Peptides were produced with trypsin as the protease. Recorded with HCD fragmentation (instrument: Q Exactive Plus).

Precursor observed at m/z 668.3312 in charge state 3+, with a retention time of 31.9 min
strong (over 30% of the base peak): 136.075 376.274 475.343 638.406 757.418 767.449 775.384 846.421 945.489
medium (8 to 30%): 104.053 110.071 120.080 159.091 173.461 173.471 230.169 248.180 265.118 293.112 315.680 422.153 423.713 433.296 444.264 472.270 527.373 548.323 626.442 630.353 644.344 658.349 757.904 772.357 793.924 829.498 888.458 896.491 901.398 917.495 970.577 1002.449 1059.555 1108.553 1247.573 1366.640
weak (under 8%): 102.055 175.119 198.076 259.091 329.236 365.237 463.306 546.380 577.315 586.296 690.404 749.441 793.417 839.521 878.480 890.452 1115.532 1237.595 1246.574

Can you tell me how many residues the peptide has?
14 residues.

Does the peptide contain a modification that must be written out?
Yes. Modification entry: a TMT 6/10/11-plex tag on the N-terminus.

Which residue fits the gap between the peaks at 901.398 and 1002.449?
A difference of 101.051 is observed; it matches threonine (T), residue mass 101.048.

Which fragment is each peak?
imm(E) at 102.055, imm(M) at 104.053, imm(F) at 120.080, imm(Y) at 136.075, imm(W) at 159.091, y1 at 175.119, intact tag at 230.169, b2 at 472.270, y4 at 586.296, a3 at 630.353, b3 at 658.349, b4 at 757.418, y6 at 772.357, b5 at 888.458, y7 at 901.398, y8 at 1002.449, y9 at 1115.532, y10 at 1246.574, y10 13C at 1247.573

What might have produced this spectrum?
(tmt)-QNWVMLTEGEYTFR
Probability correct: 0.99

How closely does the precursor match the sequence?
Theoretical m/z 668.3347; mass error -5.2 ppm.

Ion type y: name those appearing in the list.
y1, y4, y6, y7, y8, y9 and y10.